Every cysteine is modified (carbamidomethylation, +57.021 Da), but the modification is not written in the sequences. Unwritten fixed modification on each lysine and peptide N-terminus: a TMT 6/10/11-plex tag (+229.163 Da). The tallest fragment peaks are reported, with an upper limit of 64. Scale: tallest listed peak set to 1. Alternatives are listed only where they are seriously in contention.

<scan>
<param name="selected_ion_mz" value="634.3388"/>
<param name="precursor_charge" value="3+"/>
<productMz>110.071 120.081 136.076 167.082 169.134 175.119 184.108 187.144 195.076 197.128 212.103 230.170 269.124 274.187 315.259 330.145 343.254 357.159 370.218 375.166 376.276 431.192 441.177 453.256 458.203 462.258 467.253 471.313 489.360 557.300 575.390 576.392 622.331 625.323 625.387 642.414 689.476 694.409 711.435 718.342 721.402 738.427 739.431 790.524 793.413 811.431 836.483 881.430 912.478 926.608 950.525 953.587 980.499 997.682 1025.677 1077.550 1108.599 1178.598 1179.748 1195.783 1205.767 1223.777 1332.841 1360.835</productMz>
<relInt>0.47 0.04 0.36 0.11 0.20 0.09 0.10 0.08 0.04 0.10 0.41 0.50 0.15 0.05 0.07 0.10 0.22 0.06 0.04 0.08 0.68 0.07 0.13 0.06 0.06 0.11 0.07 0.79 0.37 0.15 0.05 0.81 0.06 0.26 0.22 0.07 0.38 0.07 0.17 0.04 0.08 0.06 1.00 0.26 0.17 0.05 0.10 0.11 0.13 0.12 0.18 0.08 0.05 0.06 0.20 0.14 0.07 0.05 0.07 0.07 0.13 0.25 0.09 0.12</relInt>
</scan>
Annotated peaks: y1 = 175.119; y7 = 811.431; y8 = 912.478; y10 = 1108.599; b2 = 462.258; b3 = 625.323; b5 = 793.413; immonium Y = 136.076; intact tag = 230.170
Peptide: TMYPAPVTSSVYLSR
How sure: 90%
Mods: only the fixed ones | Elemental formula: C83[13C]4H138N19[15N]O25S | Theoretical neutral mass: 1899.9967 Da | Mass error: -1.1 ppm | Matched intensity: 15% | Backbone bonds with an ion: 6 of 14 | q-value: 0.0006 | Source protein: Elongator complex protein 1 (ELP1, O95163) | Location: 795-809 | Neutral mass: 1899.995 Da

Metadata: Material from Homo sapiens was analysed. Sample conditions: material: esophageal biopsy; multiplexed: Barrett's esophagus, paired adjacent normal and non-Barrett's control biopsies. The proteins were cleaved with trypsin. Data acquired on Q Exactive HF-X. Note that fragments of known charge are reported as if singly charged.